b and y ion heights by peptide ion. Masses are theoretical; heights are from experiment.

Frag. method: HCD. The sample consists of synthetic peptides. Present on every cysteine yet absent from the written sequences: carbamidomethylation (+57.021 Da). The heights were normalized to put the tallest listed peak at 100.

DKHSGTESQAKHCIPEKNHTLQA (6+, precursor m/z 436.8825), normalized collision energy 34
[
191.098 28.1 b3++
218.114 10.3 y2
244.129 56.5 b2
263.124 8.2 b5++
313.648 25.9 b6++
314.166 17.8 y8+++
378.170 63.4 b7++
381.188 45.8 b3
421.686 40.6 b8++
436.209 59.2 b12+++
468.220 32.2 b4
483.242 12.2 y12+++
485.715 18.0 b9++
489.553 100.0 b13+++
519.272 29.2 y9++
521.233 29.0 b10++
527.248 58.8 b14+++
585.281 14.9 b11++
626.289 15.4 b6
645.311 44.3 b17+++
653.810 20.3 b12++
664.330 16.5 y17+++
733.826 44.4 b13++
755.332 21.3 b7
790.368 21.4 b14++
]

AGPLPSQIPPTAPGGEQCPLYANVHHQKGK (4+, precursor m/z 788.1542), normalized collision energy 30
[
129.066 5.4 b2
147.113 8.0 y1
204.134 17.7 y2
226.119 52.6 b3
332.229 16.6 y3
339.203 28.3 b4
367.706 5.1 y6++
436.255 4.0 b5
460.288 15.1 y4
509.781 3.7 y9++
523.287 10.9 b6
591.312 12.0 y10++
597.347 36.1 y5
647.854 4.7 y11++
651.346 24.1 b7
673.999 100.0 y18+++
696.381 34.5 y12++
697.678 5.7 y19+++
734.406 36.5 y6
764.430 89.3 b8
776.396 24.0 y13++
796.062 23.8 y22+++
833.474 7.1 y7
840.425 12.6 y14++
861.483 6.1 b9
904.947 5.5 y15++
905.454 3.4 y25+++
933.457 22.8 y16++
947.517 19.3 y8
961.968 34.4 y17++
1010.495 99.4 y18++
1018.554 36.5 y9
1046.013 9.6 y19++
1059.583 8.7 b11
1130.620 34.1 b12
1145.063 10.1 y21++
1181.617 20.5 y10
1193.590 16.0 y22++
1294.702 4.1 y11
1391.754 25.7 y12
1551.785 7.2 y13
]

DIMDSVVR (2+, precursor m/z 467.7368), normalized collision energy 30
[
175.119 10.9 y1
229.118 25.3 b2
274.187 3.2 y2
353.681 2.0 y6++
360.159 0.5 b3
373.256 3.0 y3
460.288 33.9 y4
575.315 49.8 y5
706.355 100.0 y6
]

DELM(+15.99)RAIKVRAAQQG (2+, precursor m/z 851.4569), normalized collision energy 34
[
204.098 41.4 y2
245.077 87.6 b2
358.161 37.8 b3
599.362 67.2 y11++
729.422 63.1 y13++
793.943 41.2 y14++
857.495 58.1 y8
970.579 58.2 y9
1041.616 100.0 y10
]

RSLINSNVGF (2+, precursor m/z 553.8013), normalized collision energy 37
[
166.086 51.1 y1
223.108 35.8 y2
244.140 1.4 b2
292.679 2.3 b5++
322.176 1.3 y3
336.195 3.0 b6++
357.224 15.7 b3
393.217 0.6 b7++
442.751 5.3 b8++
470.309 31.8 b4
584.352 28.3 b5
671.383 20.5 b6
750.378 0.8 y7
785.426 100.0 b7
884.495 10.7 b8
941.516 13.1 b9
]

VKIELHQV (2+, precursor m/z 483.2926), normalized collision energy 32
[
118.086 2.6 y1
228.171 51.2 b2
246.145 25.9 y2
341.255 19.5 b3
360.724 5.4 b6++
383.204 82.0 y3
424.753 12.3 b7++
433.758 71.1 y7++
470.297 3.1 b4
496.288 32.2 y4
583.381 3.3 b5
625.330 36.3 y5
720.440 22.0 b6
738.414 100.0 y6
848.499 1.6 b7
866.509 15.8 y7
]

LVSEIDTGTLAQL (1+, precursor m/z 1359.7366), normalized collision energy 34
[
132.102 1.5 y1
213.160 53.3 b2
260.160 16.4 y2
300.192 25.3 b3
331.198 8.8 y3
429.234 100.0 b4
542.318 29.8 b5
657.345 25.8 b6
758.393 15.5 b7
815.415 7.1 b8
916.462 10.0 b9
1029.546 2.3 b10
1100.583 2.6 b11
]